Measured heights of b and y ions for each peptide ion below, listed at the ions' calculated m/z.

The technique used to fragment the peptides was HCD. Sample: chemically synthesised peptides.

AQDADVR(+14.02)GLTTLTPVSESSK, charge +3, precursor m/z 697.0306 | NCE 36
147.113 60 y1
200.103 360 b2
234.145 120 y2
315.130 130 b3
321.177 230 y3
367.190 200 y7^2
414.204 10 b8^2
417.714 40 y8^2
450.219 90 y4
537.251 460 y5
636.320 120 y6
733.373 999 y7
745.415 30 y14^2
770.379 20 b7
794.949 350 y15^2
827.401 10 b8
834.420 310 y8
852.462 110 y16^2
887.981 100 y17^2
940.485 50 b9
945.494 509 y18^2
947.504 90 y9
1009.524 10 y19^2
1041.532 40 b10
1048.552 60 y10
1142.580 80 b11
1149.600 50 y11
1255.664 30 b12
1319.705 20 y13
1356.712 10 b13

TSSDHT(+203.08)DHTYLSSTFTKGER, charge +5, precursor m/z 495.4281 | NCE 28
175.119 280 y1
189.087 440 b2
245.143 90 y4^2
295.666 260 y5^2
304.162 30 y2
361.183 859 y3
369.201 160 y6^2
391.146 50 b4
419.725 210 y7^2
463.241 220 y8^2
489.278 609 y4
506.757 729 y9^2
509.591 130 y13^3
528.205 50 b5
563.299 829 y10^2
590.326 719 y5
644.830 589 y11^2
694.996 999 y16^3
723.991 609 b18^3
737.394 310 y6
763.884 100 y13^2
838.442 210 y7
925.474 260 y8
1012.506 500 y9
1125.590 120 y10

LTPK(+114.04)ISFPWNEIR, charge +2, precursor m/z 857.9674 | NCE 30
175.119 20 y1
215.139 20 b2
288.203 40 y2
531.289 10 y4
554.330 20 b4
702.375 30 y10^2
750.902 999 y11^2
801.425 30 y12^2
814.421 200 y6
961.489 80 y7
1048.521 250 y8
1161.605 180 y9
1403.743 20 y10
1500.796 30 y11

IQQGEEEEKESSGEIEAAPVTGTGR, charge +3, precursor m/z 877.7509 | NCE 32
175.119 40 y1
242.150 280 b2
344.193 130 y7^2
370.208 70 b3
390.210 60 y4
415.230 40 y9^2
427.230 20 b4
491.257 160 y5
556.273 20 b5
590.326 40 y6
687.378 999 y7
716.315 30 b13^2
758.416 320 y8
780.837 70 b14^2
829.453 370 y9
837.379 20 b15^2
901.900 20 b16^2
909.447 20 y18^2
937.419 20 b17^2
943.400 30 b8
958.495 390 y10
973.969 30 y19^2
1038.490 30 y20^2
1071.579 120 y11
1103.011 20 y21^2
1131.522 90 y22^2
1195.551 50 y23^2
1200.556 40 b23^2
1257.643 50 y13
1259.581 20 y24^2
1287.570 20 b11
1344.675 40 y14
1374.602 20 b12

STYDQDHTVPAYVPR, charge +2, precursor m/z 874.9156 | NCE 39
175.119 140 y1
189.087 120 b2
272.172 340 y2
352.150 10 b3
371.240 90 y3
467.177 40 b4
520.288 10 y9^2
534.303 50 y4
605.341 70 y5
702.393 999 y6
710.263 30 b6
801.462 290 y7
847.322 70 b7
902.509 350 y8
948.369 50 b8
1039.568 240 y9
1047.438 30 b9
1154.595 100 y10
1215.528 20 b11
1282.654 30 y11
1397.681 30 y12
1560.744 10 y13

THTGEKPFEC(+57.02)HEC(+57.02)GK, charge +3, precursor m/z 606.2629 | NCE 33
147.113 100 y1
204.134 160 y2
239.114 999 b2
340.162 140 b3
364.165 270 y3
493.208 160 y4
582.234 200 y9^2
594.261 70 b10^2
630.266 150 y5
646.282 170 y10^2
739.314 260 y12^2
789.837 709 y13^2
919.340 170 y7
1066.408 120 y8
1163.461 699 y9

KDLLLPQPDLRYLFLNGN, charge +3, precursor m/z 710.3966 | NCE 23
133.061 315 y1
190.082 210 y2
304.125 158 y3
340.721 26 b6^2
357.213 39 b3
404.750 118 b7^2
417.209 79 y4
453.276 13 b8^2
470.297 66 b4
564.278 105 y5
583.381 500 b5
645.382 79 b11^2
661.349 66 y11^2
680.434 66 b6
726.914 118 b12^2
773.904 53 y13^2
783.456 802 b13^2
808.493 171 b7
830.446 26 y14^2
856.990 999 b14^2
913.532 828 b15^2
970.554 460 b16^2
999.065 263 b17^2
1020.572 53 b9
1321.690 26 y11

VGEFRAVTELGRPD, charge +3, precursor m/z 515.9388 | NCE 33
134.045 20 y1
157.097 50 b2
231.098 80 y2
279.156 20 y5^2
444.220 170 y4
557.304 210 y5
589.309 10 b5
630.838 200 y11^2
660.346 70 b6
686.347 120 y6
695.360 190 y12^2
723.870 999 y13^2
759.415 50 b7
787.394 90 y7
860.462 20 b8
957.500 20 y9
989.505 60 b9

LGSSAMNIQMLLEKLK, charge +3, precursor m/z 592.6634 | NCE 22
147.113 22 y1
171.113 292 b2
258.145 79 b3
345.177 11 b4
416.214 22 b5
517.334 22 y4
615.368 34 y10^2
630.419 34 y5
680.888 157 y11^2
716.407 202 y12^2
743.503 11 y6
759.923 213 y13^2
803.439 808 y14^2
831.950 999 y15^2
874.543 34 y7
902.440 11 b9
1033.480 11 b10

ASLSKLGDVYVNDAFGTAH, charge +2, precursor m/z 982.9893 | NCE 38
156.077 999 y1
159.076 100 b2
227.114 320 y2
272.160 60 b3
328.162 80 y3
359.193 130 b4
385.183 250 y4
487.287 30 b5
532.251 190 y5
600.372 130 b6
603.289 120 y6
657.393 40 b7
718.315 60 y7
772.420 40 b8
832.358 70 y8
871.488 40 b9
931.427 50 y9
1034.552 30 b10
1094.490 40 y10
1193.559 10 y11
1365.607 30 y13

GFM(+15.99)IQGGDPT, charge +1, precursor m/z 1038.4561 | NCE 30
205.097 70 b2
217.118 210 y2
332.145 20 y3
352.133 999 b3
465.217 200 b4
574.247 90 y6
593.275 100 b5
650.297 50 b6
687.331 30 y7
707.318 30 b7
822.345 40 b8

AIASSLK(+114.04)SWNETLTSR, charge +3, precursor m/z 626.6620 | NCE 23
175.119 20 y1
185.128 280 b2
256.166 80 b3
262.151 10 y2
343.198 30 b4
363.199 50 y3
410.712 10 y7^2
430.230 10 b5
476.283 60 y4
503.751 10 y8^2
543.314 10 b6
547.267 40 y9^2
577.330 110 y5
651.328 20 b11^2
668.336 120 y10^2
701.852 20 b12^2
706.373 80 y6
724.878 90 y11^2
768.394 130 y12^2
785.452 40 b7
808.918 20 b14^2
811.910 260 y13^2
820.416 80 y7
847.429 999 y14^2
872.484 10 b8
1006.495 30 y8
1093.527 80 y9